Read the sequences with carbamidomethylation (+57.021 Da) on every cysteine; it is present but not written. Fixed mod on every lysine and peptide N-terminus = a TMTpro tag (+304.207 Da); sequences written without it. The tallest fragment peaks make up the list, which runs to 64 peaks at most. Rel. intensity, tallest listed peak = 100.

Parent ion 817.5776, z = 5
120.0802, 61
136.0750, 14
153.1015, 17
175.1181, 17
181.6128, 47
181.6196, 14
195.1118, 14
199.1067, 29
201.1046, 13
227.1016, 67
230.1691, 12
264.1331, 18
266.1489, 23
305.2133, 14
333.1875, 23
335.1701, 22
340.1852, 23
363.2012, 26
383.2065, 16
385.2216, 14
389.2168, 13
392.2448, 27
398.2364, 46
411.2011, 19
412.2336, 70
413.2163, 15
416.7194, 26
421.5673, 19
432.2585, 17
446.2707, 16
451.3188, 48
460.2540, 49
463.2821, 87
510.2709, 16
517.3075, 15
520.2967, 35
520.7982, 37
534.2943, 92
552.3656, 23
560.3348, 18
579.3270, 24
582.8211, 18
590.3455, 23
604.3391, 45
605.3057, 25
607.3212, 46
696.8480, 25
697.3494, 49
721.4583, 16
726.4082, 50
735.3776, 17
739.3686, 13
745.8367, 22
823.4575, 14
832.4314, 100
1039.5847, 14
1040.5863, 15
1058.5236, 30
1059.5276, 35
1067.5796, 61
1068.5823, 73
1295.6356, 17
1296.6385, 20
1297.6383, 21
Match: SAPPS[+79.9663]PPFPPPPAFPELAACT[+79.9663]PPAS[+79.9663]PEPMSALASR [0.90]
Mods: phosphorylation on S5, phosphorylation on T21 and phosphorylation on S25 | Chemical formula: C169[13C]7H271N40[15N]2O59P3S2 | Explained intensity: 54% | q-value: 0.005 | Protein: Palladin (PALLD, Q8WX93) | Location: 684-718 | Organism: Homo sapiens | Measured neutral mass: 4082.852 Da | Order taken from the database: P4-T21, P22-S25, P26-E27, A33-S34
What each peak is: 832.4314 y8, 463.2821 b2, 1068.5823 b8-H3PO4+i, 120.0802 Imm-F, 1067.5796 b8-H3PO4, 726.4082 b5-H3PO4, 460.2540 internal PPPPA, 607.3212 internal PPPPAF, 604.3391 y6, 1059.5276 y10+i, 1058.5236 y10, 392.2448 b1, 363.2012 internal PPPA, 416.7194 y8^2, 696.8480 y14-H3PO4^2, 340.1852 internal PEL, 266.1489 internal APP, 333.1875 y3, 745.8367 y14^2, 1297.6383 y13-H3PO4+2i, 1296.6385 y13-H3PO4+i, 560.3348 b3, 1295.6356 y13-H3PO4, 175.1181 y1, 735.3776 y7, 446.2707 y4, 510.2709 internal PPPAF, 517.3075 y5, 413.2163 internal PPAF, 305.2133 cleaved tag, 823.4575 b6-H3PO4, 389.2168 internal PPPP

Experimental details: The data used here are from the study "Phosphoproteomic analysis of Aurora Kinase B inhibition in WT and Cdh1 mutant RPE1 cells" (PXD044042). Source organism: Homo sapiens. Protease for the digest: trypsin. Tandem mass spectra were obtained on Orbitrap Eclipse by means of HCD fragmentation.